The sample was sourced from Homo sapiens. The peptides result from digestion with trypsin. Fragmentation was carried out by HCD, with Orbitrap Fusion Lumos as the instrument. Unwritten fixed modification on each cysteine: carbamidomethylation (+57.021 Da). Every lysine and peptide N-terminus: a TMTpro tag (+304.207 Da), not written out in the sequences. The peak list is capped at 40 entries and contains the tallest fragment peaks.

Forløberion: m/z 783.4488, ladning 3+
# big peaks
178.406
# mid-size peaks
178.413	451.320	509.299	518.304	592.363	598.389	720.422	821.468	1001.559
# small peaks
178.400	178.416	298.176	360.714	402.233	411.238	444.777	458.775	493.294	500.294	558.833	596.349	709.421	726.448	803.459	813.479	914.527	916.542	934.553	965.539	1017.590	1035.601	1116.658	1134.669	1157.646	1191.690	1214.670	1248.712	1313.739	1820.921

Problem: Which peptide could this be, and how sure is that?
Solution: STVQTITVGGVSTSQFK, firm, 99%

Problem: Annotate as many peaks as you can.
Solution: 451.320 is y1+ | 598.389 is y2+ | 726.448 is y3+ | 813.479 is y4+ | 914.527 is y5+ | 1001.559 is y6+ | 1157.646 is y8+ | 1214.670 is y9+ | 1313.739 is y10+ | 493.294 is b2+ | 592.363 is b3+ | 720.422 is b4+ | 821.468 is b5+ | 934.553 is b6+ | 1035.601 is b7+ | 1134.669 is b8+ | 1191.690 is b9+ | 1248.712 is b10+ | 709.421 is y3-NH3+ | 803.459 is b5-H2O+ | 916.542 is b6-H2O+ | 1017.590 is b7-H2O+ | 1116.658 is b8-H2O+

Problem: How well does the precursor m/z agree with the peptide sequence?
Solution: Error +0.1 ppm vs. calculated m/z 783.4488.

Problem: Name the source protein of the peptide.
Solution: Protein lin-54 homolog (LIN54, Q6MZP7), residues 321 to 337.